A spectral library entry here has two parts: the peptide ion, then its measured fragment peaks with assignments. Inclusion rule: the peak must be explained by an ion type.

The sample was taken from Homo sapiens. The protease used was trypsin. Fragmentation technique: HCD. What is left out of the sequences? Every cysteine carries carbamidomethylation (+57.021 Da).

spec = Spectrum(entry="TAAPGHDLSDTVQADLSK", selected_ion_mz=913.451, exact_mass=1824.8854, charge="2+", x=[110.072, 129.102, 130.086, 147.112, 173.092, 216.134, 234.144, 244.128, 253.092, 292.139, 347.227, 407.168, 462.255, 520.252, 533.292, 535.260, 650.290, 661.346, 714.849, 740.342, 763.368, 782.883, 791.886, 827.403, 861.463, 904.437, 965.427, 976.490, 1063.525, 1165.545, 1176.606, 1291.632, 1428.689, 1479.667, 1485.700, 1582.767], rel=[10, 5, 2, 8, 11, 2, 17, 7, 2, 6, 10, 10, 6, 6, 8, 2, 6, 3, 13, 3, 3, 8, 100, 31, 7, 12, 2, 3, 12, 3, 9, 12, 3, 6, 3, 8], annotation=["imm(H)", "y1-H2O", "y1-NH3", "y1", "b2", "a3", "y2", "b3", "internal HD", "internal PGH", "y3", "internal PGHD", "y4", "internal PGHDL", "y5", "b6", "b7", "y6", "y13^2", "b15^2", "b8", "y15-H2O^2", "y15^2", "y16^2", "y8", "p-H2O^2", "b10", "y9", "y10", "b12", "y11", "y12", "y13", "b15", "y14", "y15"])
ID confidence: 0.99

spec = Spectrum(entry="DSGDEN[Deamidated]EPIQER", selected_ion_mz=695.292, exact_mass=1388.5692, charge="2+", x=[102.055, 173.056, 175.072, 175.119, 185.056, 203.066, 217.082, 227.067, 242.078, 245.076, 260.087, 304.162, 375.114, 432.222, 642.357, 771.402, 886.427, 1015.471], rel=[26, 7, 17, 25, 15, 14, 13, 9, 15, 19, 9, 11, 10, 13, 100, 27, 36, 12], annotation=["imm(E)", "internal GD", "a2", "y1", "b2-H2O", "b2", "internal DE-CO", "internal DE-H2O", "b3-H2O", "internal DE", "b3", "y2", "b4", "y3", "y5", "y6", "y7", "y8"])
ID confidence: 0.99

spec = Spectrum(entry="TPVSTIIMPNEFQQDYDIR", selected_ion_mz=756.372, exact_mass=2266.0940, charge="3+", x=[101.071, 102.055, 104.053, 120.081, 136.076, 175.119, 212.103, 288.202, 341.145, 385.208, 403.227, 460.211, 468.244, 498.288, 566.291, 581.326, 599.340, 681.316, 694.411, 704.314, 712.424, 712.814, 809.373, 825.453, 843.461, 919.411, 920.409, 937.432, 1084.500, 1183.585, 1213.528, 1424.618], rel=[15, 24, 22, 90, 30, 31, 47, 100, 63, 17, 20, 16, 22, 14, 26, 37, 35, 52, 12, 31, 57, 31, 75, 20, 41, 12, 25, 70, 44, 15, 14, 14], annotation=["imm(Q)", "imm(E)", "imm(M)", "imm(F)", "imm(Y)", "y1", "internal PN", "y2", "internal PNE", "b4", "y3", "y7-H2O^2", "b5-H2O", "internal PVSTI", "y4", "b6-H2O", "b6", "y5", "b7-H2O", "y11-NH3^2", "b7", "y11^2", "y6", "b8-H2O", "b8", "y7-H2O", "y7-NH3", "y7", "y8", "b11", "y9", "y11"])
ID confidence: 0.99

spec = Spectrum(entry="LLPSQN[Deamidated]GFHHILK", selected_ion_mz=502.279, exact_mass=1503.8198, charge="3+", x=[110.071, 129.102, 130.086, 147.112, 157.097, 185.091, 199.180, 216.097, 223.154, 227.174, 251.149, 260.196, 373.279, 426.246, 426.889, 427.222, 428.175, 483.759, 510.338, 539.278, 591.305, 639.830, 640.332, 647.395, 851.483, 966.511], rel=[15, 21, 16, 19, 12, 11, 100, 8, 5, 22, 8, 17, 6, 7, 8, 11, 11, 5, 15, 12, 8, 6, 9, 7, 11, 21], annotation=["imm(H)", "y1-H2O", "y1-NH3", "y1", "internal PS-CO", "internal PS", "a2", "internal SQ", "internal HI-CO", "b2", "internal HI", "y2", "y3", "y7^2", "y11^3", "y11^3 13C", "internal PSQN[Deamidated]", "y8^2", "y4", "y9-NH3^2", "y10^2", "y11^2", "y11^2 13C", "y5", "y7", "y8"])
ID confidence: 0.99